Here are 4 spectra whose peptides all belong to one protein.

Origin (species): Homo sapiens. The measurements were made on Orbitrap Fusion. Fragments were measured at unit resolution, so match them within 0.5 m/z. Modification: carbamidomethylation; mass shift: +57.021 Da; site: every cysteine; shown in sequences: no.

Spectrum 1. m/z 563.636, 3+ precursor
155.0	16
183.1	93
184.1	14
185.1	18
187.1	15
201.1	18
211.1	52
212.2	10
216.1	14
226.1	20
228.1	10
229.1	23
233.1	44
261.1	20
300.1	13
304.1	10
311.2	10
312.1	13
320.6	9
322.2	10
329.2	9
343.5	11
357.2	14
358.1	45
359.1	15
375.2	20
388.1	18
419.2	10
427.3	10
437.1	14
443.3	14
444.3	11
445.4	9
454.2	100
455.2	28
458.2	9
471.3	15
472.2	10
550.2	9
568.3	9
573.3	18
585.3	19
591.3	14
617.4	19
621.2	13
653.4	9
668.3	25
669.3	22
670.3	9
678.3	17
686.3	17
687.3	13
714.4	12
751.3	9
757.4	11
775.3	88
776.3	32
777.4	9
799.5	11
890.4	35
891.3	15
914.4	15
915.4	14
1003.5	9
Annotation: 155.0 (y1+) | 183.1 (a2+) | 211.1 (b2+) | 226.1 (y2+) | 357.2 (y3+) | 358.1 (b3+) | 359.1 (b3+ isotope) | 388.1 (y7++) | 443.3 (a4+) | 454.2 (y4+) | 455.2 (y4+ isotope) | 458.2 (b8++) | 471.3 (b4+) | 568.3 (b5-NH3+) | 573.3 (y5-H2O+) | 585.3 (b5+) | 591.3 (y5+) | 668.3 (b6-H2O+) | 678.3 (y6+) | 686.3 (b6+) | 775.3 (y7+) | 776.3 (y7+ isotope) | 799.5 (b7+) | 890.4 (y8+) | 891.3 (y8+ isotope) | 914.4 (b8+) | 1003.5 (y9+)
Top hit: PIFLNTIDPSHPMAK(+8)
Match confidence: 0.99

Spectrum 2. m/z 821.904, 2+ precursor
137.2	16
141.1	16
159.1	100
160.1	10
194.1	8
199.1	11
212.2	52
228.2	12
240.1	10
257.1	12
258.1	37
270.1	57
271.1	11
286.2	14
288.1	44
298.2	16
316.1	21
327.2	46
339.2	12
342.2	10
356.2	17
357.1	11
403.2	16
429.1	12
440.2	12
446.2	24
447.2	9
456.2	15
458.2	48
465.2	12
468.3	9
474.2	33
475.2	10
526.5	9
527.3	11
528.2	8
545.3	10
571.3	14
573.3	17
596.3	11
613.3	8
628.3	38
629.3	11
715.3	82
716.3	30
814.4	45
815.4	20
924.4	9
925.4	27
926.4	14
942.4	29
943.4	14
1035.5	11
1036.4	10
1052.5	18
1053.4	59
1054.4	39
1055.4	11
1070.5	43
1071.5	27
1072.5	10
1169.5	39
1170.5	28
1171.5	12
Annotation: 137.2 (y1-H2O+) | 141.1 (b2-H2O+) | 194.1 (y2-H2O+) | 212.2 (y2+) | 270.1 (b3-H2O+) | 288.1 (b3+) | 327.2 (y3+) | 440.2 (y4-H2O+) | 446.2 (a4+) | 456.2 (b4-H2O+) | 458.2 (y4+) | 474.2 (b4+) | 475.2 (b4+ isotope) | 545.3 (a5+) | 571.3 (y5+) | 573.3 (b5+) | 628.3 (y6+) | 629.3 (y6+ isotope) | 715.3 (y7+) | 716.3 (y7+ isotope) | 814.4 (y8+) | 815.4 (y8+ isotope) | 925.4 (y9-NH3+) | 926.4 (y9-NH3+ isotope) | 942.4 (y9+) | 943.4 (y9+ isotope) | 1052.5 (y10-H2O+) | 1070.5 (y10+) | 1071.5 (y10+ isotope) | 1169.5 (y11+) | 1170.5 (y11+ isotope)
Top hit: ASEWVQQVSGLMDGK(+8)
Match confidence: 0.99

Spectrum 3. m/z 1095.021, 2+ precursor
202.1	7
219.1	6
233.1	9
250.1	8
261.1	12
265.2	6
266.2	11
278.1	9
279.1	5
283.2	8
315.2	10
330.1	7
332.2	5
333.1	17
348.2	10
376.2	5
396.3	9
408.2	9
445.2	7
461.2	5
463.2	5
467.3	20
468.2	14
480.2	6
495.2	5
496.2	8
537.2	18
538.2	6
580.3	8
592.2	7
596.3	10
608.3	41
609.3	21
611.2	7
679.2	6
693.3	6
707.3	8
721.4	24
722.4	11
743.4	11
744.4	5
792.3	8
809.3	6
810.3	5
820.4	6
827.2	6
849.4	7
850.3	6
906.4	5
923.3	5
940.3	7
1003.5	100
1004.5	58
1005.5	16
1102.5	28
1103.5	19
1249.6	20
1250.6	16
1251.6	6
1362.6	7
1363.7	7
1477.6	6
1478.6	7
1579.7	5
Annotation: 219.1 (b2+) | 265.2 (y2-H2O+) | 266.2 (y2-NH3+) | 283.2 (y2+) | 315.2 (b3-H2O+) | 333.1 (b3+) | 396.3 (y3+) | 467.3 (y4+) | 496.2 (b4+) | 596.3 (y5+) | 611.2 (b5+) | 743.4 (y6+) | 744.4 (y6+ isotope) | 809.3 (b7-H2O+) | 827.2 (b7+) | 906.4 (y7+) | 923.3 (b8-NH3+) | 940.3 (b8+) | 1003.5 (y8+) | 1004.5 (y8+ isotope) | 1102.5 (y9+) | 1103.5 (y9+ isotope) | 1249.6 (y10+) | 1250.6 (y10+ isotope) | 1362.6 (y11+) | 1363.7 (y11+ isotope) | 1477.6 (y12+) | 1478.6 (y12+ isotope)
Top hit: MSNYDTDLFVPYFEAIQK(+8)
Match confidence: 0.99

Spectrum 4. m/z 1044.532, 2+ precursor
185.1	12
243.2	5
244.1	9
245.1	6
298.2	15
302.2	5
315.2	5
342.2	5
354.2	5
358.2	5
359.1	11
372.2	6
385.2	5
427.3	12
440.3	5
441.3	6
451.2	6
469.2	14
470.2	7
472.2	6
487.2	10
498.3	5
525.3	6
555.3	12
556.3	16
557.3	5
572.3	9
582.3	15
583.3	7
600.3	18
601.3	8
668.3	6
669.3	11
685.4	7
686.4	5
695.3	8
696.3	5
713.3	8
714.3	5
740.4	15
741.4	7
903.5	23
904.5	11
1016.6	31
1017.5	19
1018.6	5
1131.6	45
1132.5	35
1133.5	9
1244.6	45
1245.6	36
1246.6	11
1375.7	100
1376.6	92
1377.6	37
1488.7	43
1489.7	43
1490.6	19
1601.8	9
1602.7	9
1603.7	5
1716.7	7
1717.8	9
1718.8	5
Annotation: 185.1 (y1+) | 243.2 (b4+) | 298.2 (y2+) | 354.2 (b5-H2O+) | 372.2 (b5+) | 427.3 (y3+) | 469.2 (b6-H2O+) | 487.2 (b6+) | 556.3 (y4+) | 557.3 (y4+ isotope) | 572.3 (a7+) | 582.3 (b7-H2O+) | 600.3 (b7+) | 601.3 (b7+ isotope) | 669.3 (y5+) | 685.4 (a8+) | 695.3 (b8-H2O+) | 713.3 (b8+) | 714.3 (b8+ isotope) | 740.4 (y6+) | 741.4 (y6+ isotope) | 903.5 (y7+) | 904.5 (y7+ isotope) | 1016.6 (y8+) | 1017.5 (y8+ isotope) | 1131.6 (y9+) | 1132.5 (y9+ isotope) | 1244.6 (y10+) | 1245.6 (y10+ isotope) | 1375.7 (y11+) | 1376.6 (y11+ isotope) | 1488.7 (y12+) | 1489.7 (y12+ isotope) | 1601.8 (y13+) | 1602.7 (y13+ isotope)
Top hit: GAGGEDLIMLDIYAIEELR(+10)
Match confidence: 0.99

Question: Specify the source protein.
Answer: Alanine--tRNA ligase, cytoplasmic (AARS1, P49588).

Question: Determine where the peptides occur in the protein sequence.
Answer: PIFLNTIDPSHPMAK (51-65), MSNYDTDLFVPYFEAIQK (255-272), GAGGEDLIMLDIYAIEELR (456-474), ASEWVQQVSGLMDGK (916-930).

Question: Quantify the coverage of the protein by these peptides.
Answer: Sequence coverage: 67/968 residues, 7%.